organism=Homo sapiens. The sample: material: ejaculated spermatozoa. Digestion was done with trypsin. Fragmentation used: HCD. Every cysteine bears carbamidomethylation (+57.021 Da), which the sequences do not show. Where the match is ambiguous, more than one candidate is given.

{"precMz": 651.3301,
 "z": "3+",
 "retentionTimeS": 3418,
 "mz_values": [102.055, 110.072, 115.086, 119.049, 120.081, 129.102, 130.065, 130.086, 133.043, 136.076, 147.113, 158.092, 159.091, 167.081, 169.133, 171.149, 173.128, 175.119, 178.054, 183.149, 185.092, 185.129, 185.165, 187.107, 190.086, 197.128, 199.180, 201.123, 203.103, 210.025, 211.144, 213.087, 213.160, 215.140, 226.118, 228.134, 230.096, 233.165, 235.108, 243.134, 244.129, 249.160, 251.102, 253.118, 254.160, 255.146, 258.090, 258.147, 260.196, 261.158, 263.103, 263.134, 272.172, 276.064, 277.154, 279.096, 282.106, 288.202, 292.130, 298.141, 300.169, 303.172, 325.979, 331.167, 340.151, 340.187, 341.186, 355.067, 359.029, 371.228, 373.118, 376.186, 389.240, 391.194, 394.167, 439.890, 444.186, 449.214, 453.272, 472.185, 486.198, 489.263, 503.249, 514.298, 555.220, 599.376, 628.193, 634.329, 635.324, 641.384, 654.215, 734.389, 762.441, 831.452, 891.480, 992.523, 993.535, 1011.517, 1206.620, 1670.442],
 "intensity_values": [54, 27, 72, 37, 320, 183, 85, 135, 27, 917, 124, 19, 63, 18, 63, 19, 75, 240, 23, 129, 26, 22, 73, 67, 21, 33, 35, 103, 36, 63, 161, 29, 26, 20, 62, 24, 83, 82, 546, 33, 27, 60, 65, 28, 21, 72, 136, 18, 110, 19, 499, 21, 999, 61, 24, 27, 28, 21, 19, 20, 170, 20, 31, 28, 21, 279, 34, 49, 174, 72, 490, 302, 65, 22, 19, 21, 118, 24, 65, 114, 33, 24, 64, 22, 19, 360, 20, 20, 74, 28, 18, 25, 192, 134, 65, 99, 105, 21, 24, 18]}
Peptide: DFILPCDVTEYPIEIK (99%)
Mods: only the fixed ones
Formula: C90H138N18O28S
Calculated mass: 1950.9649 Da
Precursor error: +1.8 ppm
Matched intensity: 53%
Cleavages seen: 11 of 15
Protein: WD repeat-containing protein 64 (WDR64, B1ANS9)
Position in protein: 918-933
Measured neutral mass: 1950.968 Da
Peak identities: 147.11 is y1; 260.20 is y2; 389.24 is y3; 599.38 is y5; 762.44 is y6; 891.48 is y7; 992.52 is y8; 1206.62 is y10; 263.10 is b2; 376.19 is b3; 489.26 is b4; 129.10 is y1-H2O; 130.09 is y1-NH3; 371.23 is y3-H2O; 235.11 is a2; 340.19 is int PIE; 373.12 is int PCD; 453.27 is int PIEI; 472.19 is int PCDV; 486.20 is int LPCD; 503.25 is int EYPI; 102.06 is immonium E; 120.08 is immonium F; 133.04 is immonium C(cam); 136.08 is immonium Y; 993.54 is y8 isotope